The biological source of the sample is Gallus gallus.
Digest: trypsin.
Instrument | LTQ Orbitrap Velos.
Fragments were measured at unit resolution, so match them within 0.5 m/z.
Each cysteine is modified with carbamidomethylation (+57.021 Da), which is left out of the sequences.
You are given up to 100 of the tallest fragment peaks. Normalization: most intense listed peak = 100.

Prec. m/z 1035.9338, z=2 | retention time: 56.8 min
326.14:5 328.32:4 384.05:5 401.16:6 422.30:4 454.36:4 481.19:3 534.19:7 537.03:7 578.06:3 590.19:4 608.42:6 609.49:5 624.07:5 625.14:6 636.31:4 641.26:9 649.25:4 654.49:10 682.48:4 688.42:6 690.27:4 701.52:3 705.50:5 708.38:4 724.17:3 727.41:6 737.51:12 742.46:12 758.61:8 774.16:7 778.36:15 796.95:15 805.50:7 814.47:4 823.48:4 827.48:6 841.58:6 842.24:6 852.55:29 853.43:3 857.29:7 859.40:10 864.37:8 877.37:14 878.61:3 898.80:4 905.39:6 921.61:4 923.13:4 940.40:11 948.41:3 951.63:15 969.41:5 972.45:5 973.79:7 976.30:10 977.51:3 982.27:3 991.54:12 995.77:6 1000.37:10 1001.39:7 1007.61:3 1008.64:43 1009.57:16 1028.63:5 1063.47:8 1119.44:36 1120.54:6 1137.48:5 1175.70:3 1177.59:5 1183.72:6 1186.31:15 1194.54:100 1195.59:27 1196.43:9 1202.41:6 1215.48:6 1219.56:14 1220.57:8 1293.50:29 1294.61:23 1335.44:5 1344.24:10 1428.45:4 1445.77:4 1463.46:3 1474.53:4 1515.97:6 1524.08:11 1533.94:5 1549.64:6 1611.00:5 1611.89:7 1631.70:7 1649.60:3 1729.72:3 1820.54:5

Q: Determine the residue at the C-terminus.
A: Lysine (K)

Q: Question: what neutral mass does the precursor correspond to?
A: 2069.853 Da, i.e. (m/z − 1.00728) × 2.

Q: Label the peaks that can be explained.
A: y_4 (422.30); y_5 (608.42); b_6 (649.25); y_6 (737.51); b_7 (778.36); y_15-H2O(2+) (796.95); y_7 (852.55); y_7 13C (853.43); b_8-H2O (859.40); b_8 (877.37); y_8 (951.63); y_9-NH3 (991.54); y_9 (1008.64); y_9 13C (1009.57); b_10 (1063.47); y_10 (1137.48); y_11-NH3 (1177.59); y_11 (1194.54); y_11 13C (1195.59); b_12 (1219.56); b_12 13C (1220.57); y_12 (1293.50); y_12 13C (1294.61); b_14-H2O (1445.77); y_14 (1524.08); b_15-H2O (1631.70)

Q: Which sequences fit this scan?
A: DEDTSTEVGEGVDEWSTSK, 0.99

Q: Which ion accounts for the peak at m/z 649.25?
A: m/z 649.25 is labelled b_6, which refers to the first 6 residues (DEDTST), charge 1+.